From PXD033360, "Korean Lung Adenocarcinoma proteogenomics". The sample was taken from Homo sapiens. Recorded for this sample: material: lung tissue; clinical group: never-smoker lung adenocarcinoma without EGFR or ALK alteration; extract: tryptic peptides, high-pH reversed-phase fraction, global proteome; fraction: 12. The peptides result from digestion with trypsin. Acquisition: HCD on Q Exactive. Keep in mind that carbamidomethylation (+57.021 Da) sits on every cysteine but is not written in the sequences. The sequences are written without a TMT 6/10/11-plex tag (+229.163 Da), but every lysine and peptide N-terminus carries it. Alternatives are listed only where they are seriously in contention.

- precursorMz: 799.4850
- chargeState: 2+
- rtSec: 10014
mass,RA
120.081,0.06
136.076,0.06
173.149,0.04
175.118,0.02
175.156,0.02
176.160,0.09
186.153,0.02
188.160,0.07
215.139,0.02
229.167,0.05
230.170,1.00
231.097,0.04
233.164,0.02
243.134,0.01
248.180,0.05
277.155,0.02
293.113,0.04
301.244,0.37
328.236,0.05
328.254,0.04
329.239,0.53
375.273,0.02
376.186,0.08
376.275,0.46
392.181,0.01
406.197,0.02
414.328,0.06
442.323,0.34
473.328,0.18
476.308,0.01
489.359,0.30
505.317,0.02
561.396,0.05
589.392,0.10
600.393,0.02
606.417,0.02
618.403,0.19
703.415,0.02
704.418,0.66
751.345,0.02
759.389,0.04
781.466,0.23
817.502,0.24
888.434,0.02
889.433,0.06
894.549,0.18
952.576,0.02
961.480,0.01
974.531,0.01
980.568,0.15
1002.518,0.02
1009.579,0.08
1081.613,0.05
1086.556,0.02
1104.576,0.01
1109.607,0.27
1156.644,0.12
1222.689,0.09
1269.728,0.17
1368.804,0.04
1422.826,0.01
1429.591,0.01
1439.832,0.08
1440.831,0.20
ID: VLFDIYEIK (99%)
Modifications: only the fixed ones
Mass error: +1.4 ppm
Bonds covered: 8 of 8
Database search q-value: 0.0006
Protein: Annexin A11 (ANXA11, P50995)
Residues: 274-282
Taxon: Homo sapiens
Observed mass: 1596.955 Da
Specificity: one end was not made by the enzyme
Order not shown by the fragments: none
Peak labels:
230.170 cleaved tag
704.418 b4+
329.239 b1+
376.275 y1+
301.244 a1+
442.323 b2+
489.359 y2+
1109.607 b7+
817.502 b5+
781.466 y4+
618.403 y3+
894.549 y5+
1269.728 y8+
980.568 b6+
1156.644 y7+
589.392 b3+
1222.689 b8+
1009.579 y6+
376.186 internal LFD
120.081 immonium F
136.076 immonium Y
414.328 a2+
561.396 a3+
1081.613 a7+
293.113 internal YE
600.393 y3-H2O+
952.576 a6+
277.155 internal IY
406.197 internal IYE
215.139 internal EI-CO
392.181 internal DIY
243.134 internal EI